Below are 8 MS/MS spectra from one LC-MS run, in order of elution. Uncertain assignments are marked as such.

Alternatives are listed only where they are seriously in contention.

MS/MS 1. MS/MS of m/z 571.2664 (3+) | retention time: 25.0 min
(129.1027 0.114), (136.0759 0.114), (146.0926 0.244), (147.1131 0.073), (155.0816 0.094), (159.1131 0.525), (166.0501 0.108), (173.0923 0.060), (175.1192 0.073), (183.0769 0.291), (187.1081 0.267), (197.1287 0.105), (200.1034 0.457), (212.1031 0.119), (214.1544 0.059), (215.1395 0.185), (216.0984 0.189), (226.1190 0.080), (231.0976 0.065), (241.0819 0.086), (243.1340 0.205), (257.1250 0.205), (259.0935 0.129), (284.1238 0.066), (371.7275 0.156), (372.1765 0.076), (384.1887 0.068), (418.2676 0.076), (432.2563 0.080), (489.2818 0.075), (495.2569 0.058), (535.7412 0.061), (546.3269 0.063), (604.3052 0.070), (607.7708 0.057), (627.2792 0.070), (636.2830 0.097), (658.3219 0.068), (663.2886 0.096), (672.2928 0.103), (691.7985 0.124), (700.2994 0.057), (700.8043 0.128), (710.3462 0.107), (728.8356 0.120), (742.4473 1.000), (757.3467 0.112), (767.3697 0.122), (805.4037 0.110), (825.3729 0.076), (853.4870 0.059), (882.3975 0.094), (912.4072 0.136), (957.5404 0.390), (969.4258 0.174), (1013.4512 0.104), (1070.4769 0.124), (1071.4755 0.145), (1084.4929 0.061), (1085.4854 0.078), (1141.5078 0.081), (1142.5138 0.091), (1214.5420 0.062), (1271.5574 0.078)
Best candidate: unknown
Observed mass: 1710.777 Da

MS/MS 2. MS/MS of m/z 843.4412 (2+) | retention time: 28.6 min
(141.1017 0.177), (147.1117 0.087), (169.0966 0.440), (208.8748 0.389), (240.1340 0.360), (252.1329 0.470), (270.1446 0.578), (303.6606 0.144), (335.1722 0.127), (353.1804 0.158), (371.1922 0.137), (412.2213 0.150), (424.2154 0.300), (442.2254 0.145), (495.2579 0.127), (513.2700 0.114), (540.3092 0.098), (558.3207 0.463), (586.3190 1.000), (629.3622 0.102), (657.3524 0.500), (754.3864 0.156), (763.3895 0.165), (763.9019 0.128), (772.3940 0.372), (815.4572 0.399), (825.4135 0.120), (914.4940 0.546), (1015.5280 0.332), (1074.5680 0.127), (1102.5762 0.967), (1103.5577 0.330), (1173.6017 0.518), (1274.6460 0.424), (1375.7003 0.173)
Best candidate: AAPATTASTASVAPAS(fo)GVK
Estimated probability: 60%
Could also be: AAPATTAST(fo)ASVAPASGVK (confidence 10%); AAPATTASTAS(fo)VAPASGVK (confidence 10%)
Observed mass: 1684.868 Da
Interpreted peaks for the leading candidate: y1 147.1117 | y6 586.3190 | y7 657.3524 | y10 914.4940 | y11 1015.5280 | y12 1102.5762 | y13 1173.6017 | y14 1274.6460 | y15 1375.7003 | b3 240.1340 | b5 412.2213 | b6 513.2700 | b9 772.3940 | y17-H2O²⁺ 763.3895 | y17-NH3²⁺ 763.9019 | b6-H2O 495.2579 | b9-H2O 754.3864 | b10-H2O 825.4135 | internal-AP-CO 141.1017 | internal-AP 169.0966 | internal-PAT-H2O 252.1329 | internal-PAT 270.1446 | internal-PATT 371.1922

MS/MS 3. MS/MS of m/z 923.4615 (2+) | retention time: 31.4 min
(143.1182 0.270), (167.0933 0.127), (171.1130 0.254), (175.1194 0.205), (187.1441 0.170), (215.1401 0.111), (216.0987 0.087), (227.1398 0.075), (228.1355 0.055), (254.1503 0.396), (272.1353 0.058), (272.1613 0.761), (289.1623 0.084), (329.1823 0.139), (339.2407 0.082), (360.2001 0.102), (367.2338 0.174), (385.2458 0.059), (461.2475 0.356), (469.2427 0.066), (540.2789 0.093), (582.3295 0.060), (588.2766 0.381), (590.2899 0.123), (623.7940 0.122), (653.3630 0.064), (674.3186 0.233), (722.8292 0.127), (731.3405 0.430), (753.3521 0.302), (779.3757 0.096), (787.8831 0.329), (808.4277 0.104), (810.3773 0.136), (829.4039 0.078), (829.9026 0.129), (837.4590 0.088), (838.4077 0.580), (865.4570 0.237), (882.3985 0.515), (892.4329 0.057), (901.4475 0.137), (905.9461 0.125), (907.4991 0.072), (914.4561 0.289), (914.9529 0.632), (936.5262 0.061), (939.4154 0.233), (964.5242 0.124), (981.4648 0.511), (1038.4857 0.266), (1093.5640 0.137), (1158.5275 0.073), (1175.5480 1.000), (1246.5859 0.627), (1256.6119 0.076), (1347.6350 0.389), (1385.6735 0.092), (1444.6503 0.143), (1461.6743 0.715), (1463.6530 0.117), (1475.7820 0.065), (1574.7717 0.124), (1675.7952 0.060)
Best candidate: GITINTAH(cam)VEYETANR
Estimated probability: 75%
Observed mass: 1844.908 Da
Interpreted peaks: y1 175.1194 | y2 289.1623 | y3 360.2001 | y4 461.2475 | y5 590.2899 | y6 753.3521 | y7 882.3985 | y8 981.4648 | y9 1175.5480 | y9²⁺ 588.2766 | y10 1246.5859 | y10²⁺ 623.7940 | y11 1347.6350 | y11²⁺ 674.3186 | y12 1461.6743 | y12²⁺ 731.3405 | y13 1574.7717 | y13²⁺ 787.8831 | y14 1675.7952 | y14²⁺ 838.4077 | b2 171.1130 | b3 272.1613 | b4 385.2458 | b8 865.4570 | b9 964.5242 | b10 1093.5640 | b12 1385.6735 | b14²⁺ 779.3757 | y2-NH3 272.1353 | y9-NH3 1158.5275 | y12-NH3 1444.6503 | y12-NH3²⁺ 722.8292 | y14-H2O²⁺ 829.4039 | b3-H2O 254.1503 | b4-H2O 367.2338 | b6-H2O 582.3295 | b7-H2O 653.3630 | a2 143.1182 | a8 837.4590 | a9 936.5262 | precursor-H2O²⁺ 914.4561 | precursor-NH3²⁺ 914.9529 | internal-IT-CO 187.1441 | internal-IT 215.1401 | internal-NT 216.0987 | internal-IN 228.1355 | internal-TIN 329.1823 | y14-H2O²⁺ 13C 829.9026

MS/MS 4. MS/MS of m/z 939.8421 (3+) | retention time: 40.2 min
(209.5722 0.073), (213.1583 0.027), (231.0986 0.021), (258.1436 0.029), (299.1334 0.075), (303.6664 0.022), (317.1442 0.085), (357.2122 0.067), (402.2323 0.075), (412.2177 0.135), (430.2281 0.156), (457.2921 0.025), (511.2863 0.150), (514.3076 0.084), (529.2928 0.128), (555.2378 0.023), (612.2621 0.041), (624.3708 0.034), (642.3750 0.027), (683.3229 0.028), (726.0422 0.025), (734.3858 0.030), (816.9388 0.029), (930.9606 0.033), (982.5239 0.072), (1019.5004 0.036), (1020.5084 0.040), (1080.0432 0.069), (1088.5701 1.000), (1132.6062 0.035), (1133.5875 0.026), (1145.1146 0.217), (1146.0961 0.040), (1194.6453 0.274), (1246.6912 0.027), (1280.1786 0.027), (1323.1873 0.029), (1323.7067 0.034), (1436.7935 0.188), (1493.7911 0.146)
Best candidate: TASGIVIPDAAAEKPDQGE(cam)VLAIGPGKR
Estimated probability: 10%
Could also be: TASGIVIPDAAAEKPD(cam)QGEVLAIGPGKR (confidence 10%); TASGIVIPDAAAE(cam)KPDQGEVLAIGPGKR (confidence 10%)
Observed mass: 2816.504 Da
Interpreted peaks for the leading candidate: y4 457.2921 | y5 514.3076 | y14 1493.7911 | y19²⁺ 982.5239 | y21²⁺ 1088.5701 | y22²⁺ 1145.1146 | y23²⁺ 1194.6453 | b4 317.1442 | b5 430.2281 | b6 529.2928 | b7 642.3750 | y21-NH3²⁺ 1080.0432 | b4-H2O 299.1334 | b5-H2O 412.2177 | b6-H2O 511.2863 | b7-H2O 624.3708 | a5 402.2323 | internal-IV 213.1583 | internal-EK 258.1436 | internal-SGIV 357.2122 | internal-PDAAAE 555.2378

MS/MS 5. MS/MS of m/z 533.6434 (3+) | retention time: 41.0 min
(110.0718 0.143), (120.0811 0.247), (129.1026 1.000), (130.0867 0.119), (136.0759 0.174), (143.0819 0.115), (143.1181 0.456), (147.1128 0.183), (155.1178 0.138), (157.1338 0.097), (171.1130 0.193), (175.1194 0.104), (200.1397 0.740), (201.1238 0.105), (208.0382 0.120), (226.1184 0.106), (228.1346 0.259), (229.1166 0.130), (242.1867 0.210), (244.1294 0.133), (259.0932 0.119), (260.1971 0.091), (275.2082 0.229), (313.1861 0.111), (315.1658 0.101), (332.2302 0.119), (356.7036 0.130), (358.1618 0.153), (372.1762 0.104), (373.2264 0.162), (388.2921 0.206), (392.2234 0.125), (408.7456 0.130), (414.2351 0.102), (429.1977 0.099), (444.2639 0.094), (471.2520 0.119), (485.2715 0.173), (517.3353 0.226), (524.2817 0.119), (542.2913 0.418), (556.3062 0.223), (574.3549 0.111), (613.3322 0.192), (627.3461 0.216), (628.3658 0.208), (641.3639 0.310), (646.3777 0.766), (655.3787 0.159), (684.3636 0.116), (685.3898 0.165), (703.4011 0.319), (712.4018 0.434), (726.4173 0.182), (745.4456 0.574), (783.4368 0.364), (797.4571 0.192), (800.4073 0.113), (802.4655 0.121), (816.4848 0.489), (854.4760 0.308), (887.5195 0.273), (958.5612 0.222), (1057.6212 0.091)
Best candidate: (cam)-GIDKAVAAAVEELKK
Estimated probability: 45%
Could also be: GID(cam)KAVAAAVEELKK (confidence 20%); GIDK(cam)AVAAAVEELKK (confidence 5%)
Observed mass: 1597.908 Da
Interpreted peaks for the leading candidate: y1 147.1128 | y2 275.2082 | y3 388.2921 | y4 517.3353 | y5 646.3777 | y6 745.4456 | y6²⁺ 373.2264 | y7 816.4848 | y7²⁺ 408.7456 | y8 887.5195 | y8²⁺ 444.2639 | y9 958.5612 | y10 1057.6212 | b2 228.1346 | b4 471.2520 | b5 542.2913 | b6 641.3639 | b7 712.4018 | b7²⁺ 356.7036 | b8 783.4368 | b8²⁺ 392.2234 | b9 854.4760 | y1-H2O 129.1026 | y1-NH3 130.0867 | y5-H2O 628.3658 | b5-H2O 524.2817 | a2 200.1397 | a3 315.1658 | internal-AA 143.0819 | internal-AV-CO 143.1181 | internal-AV 171.1130 | internal-ID-CO 201.1238 | internal-ID 229.1166 | internal-LK 242.1867 | internal-DK 244.1294 | internal-EE 259.0932 | internal-AVAA 313.1861 | internal-VEE 358.1618 | internal-EEL 372.1762 | internal-DKAV 414.2351 | internal-AVEE 429.1977

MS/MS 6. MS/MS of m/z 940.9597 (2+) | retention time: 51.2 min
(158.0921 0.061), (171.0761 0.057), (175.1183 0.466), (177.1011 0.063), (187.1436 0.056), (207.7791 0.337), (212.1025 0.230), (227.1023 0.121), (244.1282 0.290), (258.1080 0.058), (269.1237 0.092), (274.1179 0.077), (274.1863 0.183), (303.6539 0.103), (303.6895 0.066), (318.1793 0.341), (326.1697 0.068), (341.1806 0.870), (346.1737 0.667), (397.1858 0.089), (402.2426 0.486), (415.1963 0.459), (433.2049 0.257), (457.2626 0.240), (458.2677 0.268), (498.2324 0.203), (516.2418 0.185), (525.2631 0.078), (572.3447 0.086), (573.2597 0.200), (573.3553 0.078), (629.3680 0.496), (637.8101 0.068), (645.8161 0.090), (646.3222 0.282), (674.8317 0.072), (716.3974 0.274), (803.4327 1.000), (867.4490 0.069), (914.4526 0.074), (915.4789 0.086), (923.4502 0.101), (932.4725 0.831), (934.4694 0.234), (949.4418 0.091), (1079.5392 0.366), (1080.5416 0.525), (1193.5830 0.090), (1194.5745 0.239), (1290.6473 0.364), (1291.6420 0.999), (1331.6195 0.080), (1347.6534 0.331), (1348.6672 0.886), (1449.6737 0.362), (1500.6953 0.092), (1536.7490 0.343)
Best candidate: (fo)-IGFSTGPNFESSGGIQVR
Estimated probability: 65%
Could also be: IGFS(fo)TGPNFESSGGIQVR (confidence 20%)
Observed mass: 1879.905 Da
Interpreted peaks for the leading candidate: y1 175.1183 | y2 274.1863 | y3 402.2426 | y5 572.3447 | y6 629.3680 | y7 716.3974 | y8 803.4327 | y9 932.4725 | y10 1079.5392 | y11 1193.5830 | y12 1290.6473 | y12²⁺ 645.8161 | y13 1347.6534 | b3 346.1737 | b4 433.2049 | b9 949.4418 | y1-NH3 158.0921 | y9-H2O 914.4526 | b4-H2O 415.1963 | b5-H2O 516.2418 | b6-H2O 573.2597 | a3 318.1793 | internal-PN 212.1025 | internal-GPN 269.1237

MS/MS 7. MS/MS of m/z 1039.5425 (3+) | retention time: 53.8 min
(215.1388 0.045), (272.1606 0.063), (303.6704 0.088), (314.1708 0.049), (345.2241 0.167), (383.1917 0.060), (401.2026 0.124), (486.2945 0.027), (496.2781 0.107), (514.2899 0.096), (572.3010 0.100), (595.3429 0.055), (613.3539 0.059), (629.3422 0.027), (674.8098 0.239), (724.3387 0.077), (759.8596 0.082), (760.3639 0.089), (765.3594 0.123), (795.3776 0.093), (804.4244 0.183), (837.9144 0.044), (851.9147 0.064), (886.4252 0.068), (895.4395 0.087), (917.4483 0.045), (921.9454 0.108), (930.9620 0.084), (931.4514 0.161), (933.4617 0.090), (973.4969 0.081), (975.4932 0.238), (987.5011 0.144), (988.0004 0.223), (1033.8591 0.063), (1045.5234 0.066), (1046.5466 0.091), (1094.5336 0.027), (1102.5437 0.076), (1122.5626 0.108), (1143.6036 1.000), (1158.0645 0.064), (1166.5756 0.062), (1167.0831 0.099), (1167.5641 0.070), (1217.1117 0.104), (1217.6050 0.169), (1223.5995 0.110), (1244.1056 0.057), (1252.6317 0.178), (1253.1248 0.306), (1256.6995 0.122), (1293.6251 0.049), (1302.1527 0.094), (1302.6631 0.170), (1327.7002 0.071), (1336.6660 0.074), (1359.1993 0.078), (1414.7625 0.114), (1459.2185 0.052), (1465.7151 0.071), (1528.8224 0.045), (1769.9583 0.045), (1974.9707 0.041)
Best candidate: TVAELVATQNPADVAALSALPLEGSTVDAVR with a potassium ion in place of a proton (+37.956 Da) (unlocalised)
Estimated probability: 90%
Observed mass: 3115.606 Da
Interpreted peaks: y3 345.2241 | y8 804.4244 | y9 933.4617 | y10 1046.5466 | y11 1143.6036 | y11²⁺ 572.3010 | y12 1256.6995 | y13 1327.7002 | y14 1414.7625 | y21²⁺ 1045.5234 | y22²⁺ 1102.5437 | y23²⁺ 1166.5756 | y24²⁺ 1217.1117 | y25²⁺ 1252.6317 | y26²⁺ 1302.1527 | b3 272.1606 | b4 401.2026 | b5 514.2899 | b6 613.3539 | y20-H2O 1974.9707 | y20-H2O²⁺ 988.0004 | y23-NH3²⁺ 1158.0645 | y25-NH3²⁺ 1244.1056 | y26-NH3²⁺ 1293.6251 | b4-H2O 383.1917 | b5-H2O 496.2781 | b6-H2O 595.3429 | a5 486.2945 | precursor-NH3³⁺ 1033.8591 | internal-AEL 314.1708 | y23²⁺ 13C 1167.0831 | y24²⁺ 13C 1217.6050 | y25²⁺ 13C 1253.1248 | y26²⁺ 13C 1302.6631

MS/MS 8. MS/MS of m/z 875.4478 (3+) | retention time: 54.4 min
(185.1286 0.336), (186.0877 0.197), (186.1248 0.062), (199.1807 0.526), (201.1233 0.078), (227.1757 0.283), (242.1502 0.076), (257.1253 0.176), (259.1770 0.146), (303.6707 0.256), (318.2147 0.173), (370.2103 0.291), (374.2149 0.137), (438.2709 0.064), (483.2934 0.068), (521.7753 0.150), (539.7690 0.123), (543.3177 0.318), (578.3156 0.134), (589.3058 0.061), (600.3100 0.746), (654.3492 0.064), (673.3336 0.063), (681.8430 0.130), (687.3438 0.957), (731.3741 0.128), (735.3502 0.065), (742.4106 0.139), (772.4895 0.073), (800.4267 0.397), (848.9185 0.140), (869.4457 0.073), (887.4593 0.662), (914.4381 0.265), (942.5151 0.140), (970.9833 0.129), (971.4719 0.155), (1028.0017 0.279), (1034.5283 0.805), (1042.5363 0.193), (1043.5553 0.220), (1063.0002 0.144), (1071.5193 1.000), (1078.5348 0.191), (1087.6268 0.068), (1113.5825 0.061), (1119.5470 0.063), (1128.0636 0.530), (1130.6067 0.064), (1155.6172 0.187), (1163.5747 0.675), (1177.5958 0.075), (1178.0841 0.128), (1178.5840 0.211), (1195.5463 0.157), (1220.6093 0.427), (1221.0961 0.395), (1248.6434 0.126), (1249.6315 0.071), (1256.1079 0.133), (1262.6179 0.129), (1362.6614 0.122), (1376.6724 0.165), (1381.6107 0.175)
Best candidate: none found
Observed mass: 2623.322 Da

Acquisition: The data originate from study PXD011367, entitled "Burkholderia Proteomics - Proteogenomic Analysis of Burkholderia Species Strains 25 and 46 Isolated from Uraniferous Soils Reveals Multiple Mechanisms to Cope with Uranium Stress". The sample was sourced from Burkholderia sp. H5.7(2011). Experimental condition: strain: SRS-46; genome: SAMN08567954; material: cells; treatment: untreated (no uranium); dose: 0 µM uranium; time: 1 day; medium: 4 M medium with 0.04% yeast extract. Peptides were produced with trypsin as the protease. The measurements were made on Q Exactive.